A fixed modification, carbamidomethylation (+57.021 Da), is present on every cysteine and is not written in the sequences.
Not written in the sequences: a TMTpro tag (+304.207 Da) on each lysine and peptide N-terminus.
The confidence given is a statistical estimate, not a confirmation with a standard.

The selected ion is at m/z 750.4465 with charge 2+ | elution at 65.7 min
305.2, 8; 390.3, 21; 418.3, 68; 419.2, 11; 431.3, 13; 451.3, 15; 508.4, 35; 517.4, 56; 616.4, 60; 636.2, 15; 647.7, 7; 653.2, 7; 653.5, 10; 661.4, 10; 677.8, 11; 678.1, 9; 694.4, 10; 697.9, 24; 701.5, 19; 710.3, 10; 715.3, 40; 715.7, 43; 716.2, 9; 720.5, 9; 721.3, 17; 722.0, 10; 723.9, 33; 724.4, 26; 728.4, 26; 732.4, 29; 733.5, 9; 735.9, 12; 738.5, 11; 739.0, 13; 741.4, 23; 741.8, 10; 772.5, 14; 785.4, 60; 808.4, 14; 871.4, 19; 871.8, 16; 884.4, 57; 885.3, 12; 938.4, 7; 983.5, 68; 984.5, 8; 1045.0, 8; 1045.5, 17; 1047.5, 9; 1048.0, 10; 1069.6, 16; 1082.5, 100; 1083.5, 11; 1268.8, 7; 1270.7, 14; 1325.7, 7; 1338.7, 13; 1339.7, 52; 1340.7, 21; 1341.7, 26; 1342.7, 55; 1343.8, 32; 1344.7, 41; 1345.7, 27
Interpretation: LVVVGPAEQAGR
Probability: 99%
Mods: only the fixed ones | Molecular formula: C60[13C]7H115N17[15N]2O19 | Theoretical neutral mass: 1498.8792 Da | Precursor mass error: -0.5 ppm | Explained intensity: 47% | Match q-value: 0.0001 | Source protein: Uncharacterized protein (KY5_5915, A0A291QHL0) | Position in protein: 48-59 | Stretches of unproven order: P6-E8, Q9-A10
Explained peaks: 1082.5 (y11), 983.5 (y10), 418.3 (b1), 785.4 (y8), 616.4 (b3), 884.4 (y9), 517.4 (b2), 715.7 (b4), 728.4 (y7), 741.4 (precursor-18^2+), 390.3 (a1), 1069.6 (b8), 772.5 (b5), 431.3 (y4), 885.3 (y9 M+1), 419.2 (b1 M+1), 1083.5 (y11 M+1), 710.3 (y7-18), 984.5 (y10 M+1), 1325.7 (b11), 1268.8 (b10)

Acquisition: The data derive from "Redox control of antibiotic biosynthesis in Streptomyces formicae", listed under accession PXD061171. In terms of species, the sample is from Streptomyces formicae. Sample conditions: material: whole-cell biomass; medium: SFM agar; time: 5 days growth. Proteins were cut into peptides with trypsin. How were the spectra acquired? On Orbitrap Eclipse, using CID. Fragments were measured at unit resolution, so match them within 0.5 m/z.